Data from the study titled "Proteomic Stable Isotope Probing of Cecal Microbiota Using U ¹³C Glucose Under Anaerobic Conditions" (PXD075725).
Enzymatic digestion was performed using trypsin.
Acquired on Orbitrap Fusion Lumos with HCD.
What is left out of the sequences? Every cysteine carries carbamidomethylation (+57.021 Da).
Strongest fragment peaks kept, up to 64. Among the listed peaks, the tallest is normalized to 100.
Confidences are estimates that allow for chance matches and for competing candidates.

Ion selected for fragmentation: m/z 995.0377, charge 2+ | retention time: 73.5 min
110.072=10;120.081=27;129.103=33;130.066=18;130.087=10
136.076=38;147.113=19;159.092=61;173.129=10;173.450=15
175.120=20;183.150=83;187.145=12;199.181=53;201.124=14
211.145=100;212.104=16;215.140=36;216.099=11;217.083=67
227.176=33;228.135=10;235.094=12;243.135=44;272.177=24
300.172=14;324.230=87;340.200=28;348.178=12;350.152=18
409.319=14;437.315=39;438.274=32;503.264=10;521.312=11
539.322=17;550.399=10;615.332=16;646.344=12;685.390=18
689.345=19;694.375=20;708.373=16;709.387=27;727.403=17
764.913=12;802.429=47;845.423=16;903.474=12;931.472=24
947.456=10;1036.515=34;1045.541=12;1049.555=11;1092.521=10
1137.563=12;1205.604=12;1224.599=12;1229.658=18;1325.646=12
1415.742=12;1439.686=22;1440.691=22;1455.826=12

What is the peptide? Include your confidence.
LLPLINTSTPNKYWIES
Confidence: 0.99

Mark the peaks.
235.094 → y2
348.178 → y3
1036.515 → y8
1137.563 → y9
1224.599 → y10
1325.646 → y11
1439.686 → y12
227.176 → b2
324.230 → b3
437.315 → b4
550.399 → b5
1455.826 → b13
217.083 → y2-H2O
199.181 → a2
409.319 → a4
340.200 → internal PNK
438.274 → internal PLIN
503.264 → internal PNKY
539.322 → internal PLINT
689.345 → internal PNKYW
802.429 → internal PNKYWI
136.076 → imm Y
159.092 → imm W
1440.691 → y12 13C

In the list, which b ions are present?
b2, b3, b4, b5 and b13.

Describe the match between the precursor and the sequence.
Error -0.5 ppm vs. calculated m/z 995.0382.

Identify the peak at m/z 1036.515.
The signal at m/z 1036.515 is annotated y8: the last 8 residues (PNKYWIES), charge 1+.